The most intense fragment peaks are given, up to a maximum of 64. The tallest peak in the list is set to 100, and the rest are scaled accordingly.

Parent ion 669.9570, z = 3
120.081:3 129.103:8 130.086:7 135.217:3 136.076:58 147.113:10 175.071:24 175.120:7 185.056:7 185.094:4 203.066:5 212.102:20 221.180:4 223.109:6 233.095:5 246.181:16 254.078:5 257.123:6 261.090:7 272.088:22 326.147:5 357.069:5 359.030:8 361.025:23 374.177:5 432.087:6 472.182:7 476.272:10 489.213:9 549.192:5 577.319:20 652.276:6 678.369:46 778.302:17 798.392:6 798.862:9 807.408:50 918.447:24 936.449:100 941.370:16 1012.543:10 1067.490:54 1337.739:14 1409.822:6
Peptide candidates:
1. DSSYGGPNYMEETTTEVK [0.99]
Chemical formula: C84H126N20O35S
Calculated mass: 2006.8415 Da
Precursor error: +3.8 ppm
Intensity explained: 78%
Cleavages seen: 10 of 17
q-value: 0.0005
From protein: Talin-1 isoform X1 (LOC113499982, A0A7E5W6Y1)
Position in protein: 3431-3448
Protein's organism: Trichoplusia ni
Explained peaks:
120.081 3 ?
129.103 8 y1-H2O
130.086 7 y1-NH3
135.217 3 ?
136.076 58 immonium Y
147.113 10 y1
175.071 24 a2
175.120 7 ?
185.056 7 b2-H2O
185.094 4 ?
203.066 5 b2
212.102 20 internal PN
221.180 4 ?
223.109 6 ?
233.095 5 internal ME-CO
246.181 16 y2
254.078 5 ?
257.123 6 ?
261.090 7 internal ME
272.088 22 b3-H2O
326.147 5 internal GGPN
357.069 5 ?
359.030 8 ?
361.025 23 ?
374.177 5 ?
432.087 6 ?
472.182 7 ?
476.272 10 y4
489.213 9 ?
549.192 5 b6-H2O
577.319 20 y5
652.276 6 ?
678.369 46 y6
778.302 17 b8
798.392 6 ?
798.862 9 ?
807.408 50 y7
918.447 24 y8-H2O
936.449 100 y8
941.370 16 b9
1012.543 10 ?
1067.490 54 y9
1337.739 14 ?
1409.822 6 ?

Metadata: The study covers Spodoptera frugiperda and Trichoplusia ni. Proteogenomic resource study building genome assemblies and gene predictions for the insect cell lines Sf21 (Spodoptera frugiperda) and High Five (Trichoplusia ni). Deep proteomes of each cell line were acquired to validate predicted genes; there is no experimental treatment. The sample: strain: High Five; material: cells; extract: tryptic peptides, high pH reversed-phase prefractionated; method: MaxQuant Andromeda peak list, HCD FTMS. The digestion used trypsin. Fragments with a clear isotope pattern were recalculated as singly charged ions.